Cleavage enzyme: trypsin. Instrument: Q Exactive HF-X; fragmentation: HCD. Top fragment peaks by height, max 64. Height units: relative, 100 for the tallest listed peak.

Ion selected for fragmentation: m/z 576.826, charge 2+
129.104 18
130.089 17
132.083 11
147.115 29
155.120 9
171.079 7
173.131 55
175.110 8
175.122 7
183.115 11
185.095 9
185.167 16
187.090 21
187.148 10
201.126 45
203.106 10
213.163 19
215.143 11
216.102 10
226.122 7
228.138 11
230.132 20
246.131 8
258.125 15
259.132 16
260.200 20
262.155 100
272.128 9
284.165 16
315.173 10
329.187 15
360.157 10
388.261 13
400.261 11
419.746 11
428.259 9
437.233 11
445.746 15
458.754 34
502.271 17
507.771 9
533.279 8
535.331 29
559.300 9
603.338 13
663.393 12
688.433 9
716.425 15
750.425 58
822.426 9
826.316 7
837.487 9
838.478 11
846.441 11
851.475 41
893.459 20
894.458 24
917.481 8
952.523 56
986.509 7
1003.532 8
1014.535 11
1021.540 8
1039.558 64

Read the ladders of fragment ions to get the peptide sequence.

From precursor m/z 576.826 and charge 2+, the neutral mass comes to 1151.637 Da.

y ladder from the C-terminus, baseline water + proton = 19.018:
y1 147.115: +128.097 = K
y2 260.200: +113.085 = L/I
y3 388.261: +128.061 = Q
y4 535.331: +147.070 = F
y5 663.393: +128.062 = Q
y6 750.425: +87.032 = S
y7 851.475: +101.050 = T
y8 952.523: +101.048 = T
y9 1039.558: +87.035 = S
From the final y ion to the whole peptide (MH+): 113.09 = L/I

The match is the peptide ISTTSQFQIK. Its calculated mass is 1151.619 Da. The steps do not tell L from I, so the letters chosen there are not shown by the ladders.

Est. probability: 99%
Fragment matches:
y1-H2O 129.104
y1-NH3 130.089
y1 147.115
a2 173.131
TT-CO internal 175.110
b2-H2O 183.115
TT-H2O internal 185.095
b2 201.126
TT internal 203.106
SQ internal 216.102
y2 260.200
b3-H2O 284.165
y3 388.261
y4 535.331
y5 663.393
y6 750.425
y7 851.475
y8 952.523
y9-H2O 1021.540
y9 1039.558